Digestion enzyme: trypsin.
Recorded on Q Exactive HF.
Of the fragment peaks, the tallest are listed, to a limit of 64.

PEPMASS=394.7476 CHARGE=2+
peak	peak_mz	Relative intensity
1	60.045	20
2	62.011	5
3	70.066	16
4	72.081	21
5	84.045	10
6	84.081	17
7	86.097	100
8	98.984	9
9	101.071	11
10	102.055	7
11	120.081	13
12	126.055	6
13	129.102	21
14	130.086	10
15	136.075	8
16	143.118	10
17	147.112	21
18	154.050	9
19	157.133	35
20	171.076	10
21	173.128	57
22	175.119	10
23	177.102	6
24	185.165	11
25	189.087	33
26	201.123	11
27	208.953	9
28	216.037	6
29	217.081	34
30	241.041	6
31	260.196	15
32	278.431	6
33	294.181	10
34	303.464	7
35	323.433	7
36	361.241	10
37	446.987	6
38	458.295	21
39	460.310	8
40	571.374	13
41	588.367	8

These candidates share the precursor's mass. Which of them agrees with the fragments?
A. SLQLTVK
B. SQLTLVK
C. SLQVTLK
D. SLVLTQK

C (SLQVTLK). The number of matched b and y ions is 4 for A, 2 for B, 6 for C and 3 for D.

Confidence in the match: 99%
Annotated peaks: immonium L/I (86.10), a2 (173.13), y1 (147.11), y1-H2O (129.10), immonium V (72.08), a1 (60.05), immonium K-NH3 (84.08), y2 (260.20), immonium Q (101.07), b2 (201.12), y3 (361.24), y1-NH3 (130.09), immonium Q-NH3 (84.05), y4 (460.31), y5 (588.37)